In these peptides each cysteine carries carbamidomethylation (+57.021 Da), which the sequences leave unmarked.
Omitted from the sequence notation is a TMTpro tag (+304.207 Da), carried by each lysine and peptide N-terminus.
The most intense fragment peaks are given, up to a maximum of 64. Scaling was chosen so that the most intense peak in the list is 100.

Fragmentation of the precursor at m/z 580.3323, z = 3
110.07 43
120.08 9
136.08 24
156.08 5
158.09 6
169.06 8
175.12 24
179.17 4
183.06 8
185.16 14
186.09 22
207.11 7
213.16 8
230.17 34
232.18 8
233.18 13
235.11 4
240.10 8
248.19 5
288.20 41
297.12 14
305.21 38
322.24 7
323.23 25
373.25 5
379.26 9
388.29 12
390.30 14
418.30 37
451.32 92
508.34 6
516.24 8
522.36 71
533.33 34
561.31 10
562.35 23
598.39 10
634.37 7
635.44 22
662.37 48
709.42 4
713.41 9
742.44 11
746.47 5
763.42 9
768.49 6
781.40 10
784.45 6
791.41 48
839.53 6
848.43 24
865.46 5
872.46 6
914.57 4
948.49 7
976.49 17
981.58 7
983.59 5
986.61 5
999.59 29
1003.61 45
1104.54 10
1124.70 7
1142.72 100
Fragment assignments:
451.32 y1
522.36 y2
662.37 b3
791.41 b4
305.21 cleaved tag
418.30 b1
533.33 b2
848.43 b5
635.44 y3
976.49 b6
390.30 a1
1104.54 b7
763.42 a4
634.37 a3
948.49 a6
746.47 y4-NH3
Assignment: LDEEGQQLAK
ID confidence: 99%
Modifications: only the fixed ones; Molecular formula: C63[13C]14H129N15[15N]4O25; Monoisotopic mass: 1737.9758 Da; Taxon: Python bivittatus; Neutral mass: 1737.975 Da; Residues whose order the peaks leave open: none

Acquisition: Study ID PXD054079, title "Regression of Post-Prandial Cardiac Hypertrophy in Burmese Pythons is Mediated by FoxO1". Species of origin: Python bivittatus. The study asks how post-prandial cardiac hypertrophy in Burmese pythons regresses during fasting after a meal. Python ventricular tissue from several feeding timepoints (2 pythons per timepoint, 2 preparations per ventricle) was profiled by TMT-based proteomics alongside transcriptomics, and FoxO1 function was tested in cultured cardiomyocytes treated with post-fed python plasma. Conditions of this sample: material: heart ventricle tissue; mixed: pooled feeding timepoints (TMT multiplex). Digestion was done with trypsin. Mass spectrometer used: Q Exactive HF-X. The software merged each recognised isotope cluster into one peak at charge 1.